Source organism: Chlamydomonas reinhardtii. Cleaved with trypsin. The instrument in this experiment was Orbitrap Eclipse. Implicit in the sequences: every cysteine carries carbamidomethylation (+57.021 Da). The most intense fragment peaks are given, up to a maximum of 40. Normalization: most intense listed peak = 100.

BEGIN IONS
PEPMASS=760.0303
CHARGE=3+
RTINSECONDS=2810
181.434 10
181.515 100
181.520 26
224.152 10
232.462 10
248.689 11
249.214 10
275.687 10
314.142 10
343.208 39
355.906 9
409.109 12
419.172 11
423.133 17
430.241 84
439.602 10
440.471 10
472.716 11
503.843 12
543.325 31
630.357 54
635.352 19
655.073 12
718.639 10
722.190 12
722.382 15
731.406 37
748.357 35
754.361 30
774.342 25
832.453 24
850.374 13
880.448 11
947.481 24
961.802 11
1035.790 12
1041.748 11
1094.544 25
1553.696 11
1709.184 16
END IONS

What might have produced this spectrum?
APPAANLSGTGSCFDTTSLSPAR
How sure: 0.99

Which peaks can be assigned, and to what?
343.208 y3 | 423.133 CFD internal | 430.241 y4 | 543.325 y5 | 630.357 y6 | 635.352 b7 | 722.382 b8 | 731.406 y7 | 754.361 parent-NH3 3+ | 832.453 y8 | 880.448 b10 | 947.481 y9 | 1094.544 y10

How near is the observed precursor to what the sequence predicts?
The computed m/z is 760.0305; the error is therefore -0.2 ppm.

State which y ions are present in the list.
y3, y4, y5, y6, y7, y8, y9 and y10.

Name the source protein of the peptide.
Parkin-co-regulated gene product (PACRG, B1B601), residues 23 to 45.

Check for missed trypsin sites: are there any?
None were missed.